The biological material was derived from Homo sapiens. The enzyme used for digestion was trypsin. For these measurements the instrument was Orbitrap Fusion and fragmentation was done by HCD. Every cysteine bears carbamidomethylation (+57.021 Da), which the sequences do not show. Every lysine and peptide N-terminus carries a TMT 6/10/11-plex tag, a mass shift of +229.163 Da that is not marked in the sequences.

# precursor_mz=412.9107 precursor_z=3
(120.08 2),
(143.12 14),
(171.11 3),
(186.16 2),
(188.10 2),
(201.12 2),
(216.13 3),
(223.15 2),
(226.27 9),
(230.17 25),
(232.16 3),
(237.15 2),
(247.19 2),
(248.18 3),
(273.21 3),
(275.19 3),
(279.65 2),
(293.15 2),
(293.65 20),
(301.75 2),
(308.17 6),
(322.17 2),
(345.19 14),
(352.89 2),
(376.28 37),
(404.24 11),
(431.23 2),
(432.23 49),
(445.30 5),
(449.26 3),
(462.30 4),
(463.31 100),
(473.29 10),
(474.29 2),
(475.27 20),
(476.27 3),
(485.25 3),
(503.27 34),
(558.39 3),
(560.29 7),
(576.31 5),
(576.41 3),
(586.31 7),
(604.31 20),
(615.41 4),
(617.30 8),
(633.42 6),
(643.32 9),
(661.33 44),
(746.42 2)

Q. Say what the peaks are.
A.
143.12,internal GL-CO
171.11,internal GL
201.12,internal LS
223.15,y2-H2O++
230.17,cleaved tag
232.16,y2++
345.19,b1
376.28,y1
404.24,a2
432.23,b2
445.30,y2-H2O
463.31,y2
475.27,a3
485.25,b3-H2O
503.27,b3
558.39,y3-H2O
586.31,b4-H2O
604.31,b4
615.41,y4-H2O
643.32,b5-H2O
661.33,b5

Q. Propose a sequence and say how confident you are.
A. DSATGLSK (confidence 99%)

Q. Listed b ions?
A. b1, b2, b3, b4 and b5.

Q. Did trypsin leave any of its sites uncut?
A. There are none.

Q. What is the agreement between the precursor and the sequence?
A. Compared with the calculated m/z (412.9115), the error amounts to -2.0 ppm.

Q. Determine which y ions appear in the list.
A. y1 and y2.